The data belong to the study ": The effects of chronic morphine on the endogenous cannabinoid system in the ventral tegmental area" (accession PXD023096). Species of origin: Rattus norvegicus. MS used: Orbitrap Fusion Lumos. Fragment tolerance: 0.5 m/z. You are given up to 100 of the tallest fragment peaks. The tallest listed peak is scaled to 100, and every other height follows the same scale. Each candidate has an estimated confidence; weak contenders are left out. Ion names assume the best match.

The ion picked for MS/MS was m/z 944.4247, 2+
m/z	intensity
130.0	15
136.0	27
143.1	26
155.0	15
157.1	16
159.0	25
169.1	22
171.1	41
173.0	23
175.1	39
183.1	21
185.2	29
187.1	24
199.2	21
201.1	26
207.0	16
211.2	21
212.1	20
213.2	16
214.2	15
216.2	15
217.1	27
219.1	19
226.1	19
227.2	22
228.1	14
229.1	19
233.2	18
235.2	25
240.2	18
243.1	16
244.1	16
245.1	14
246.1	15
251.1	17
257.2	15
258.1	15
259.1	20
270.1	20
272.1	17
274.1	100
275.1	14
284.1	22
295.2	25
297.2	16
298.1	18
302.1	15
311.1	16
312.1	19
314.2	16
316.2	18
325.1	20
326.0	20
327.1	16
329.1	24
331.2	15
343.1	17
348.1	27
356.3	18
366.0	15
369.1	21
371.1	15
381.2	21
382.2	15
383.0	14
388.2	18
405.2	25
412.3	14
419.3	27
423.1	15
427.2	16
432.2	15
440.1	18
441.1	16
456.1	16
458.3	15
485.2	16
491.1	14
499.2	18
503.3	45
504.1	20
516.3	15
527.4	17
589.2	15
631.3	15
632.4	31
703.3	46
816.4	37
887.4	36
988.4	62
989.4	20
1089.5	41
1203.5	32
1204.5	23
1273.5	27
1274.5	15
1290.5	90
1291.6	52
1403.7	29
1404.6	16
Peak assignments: y_1 +R = 175.1, y_2 +A = 246.1, y_3 +W = 432.2, y_4 +A = 503.3, y_5 +E = 632.4, y_6 +A = 703.3, y_7 +I = 816.4, y_8 +A = 887.4, y_9 +T = 988.4, y_10 +T = 1089.5, y_11 +N = 1203.5, b_2 +AV = 171.1, b_3 +C = 274.1, b_4 +M = 405.2, y_1-H2O = 157.1, y_2-NH3 = 229.1, y_4-H2O = 485.2, a_2 = 143.1, imm. W = 159.0, y_4 13C = 504.1, y_9 13C = 989.4, y_11 13C = 1204.5
Possible peptides: {"AVCMLS[Phospho]NTTAIAEAWAR": "almost certain, 99%"}
Chemical formula: C77H127N22O27PS2
Precursor mass error: -3.8 ppm
Bond coverage: 14 of 16
Measured neutral mass: 1886.835 Da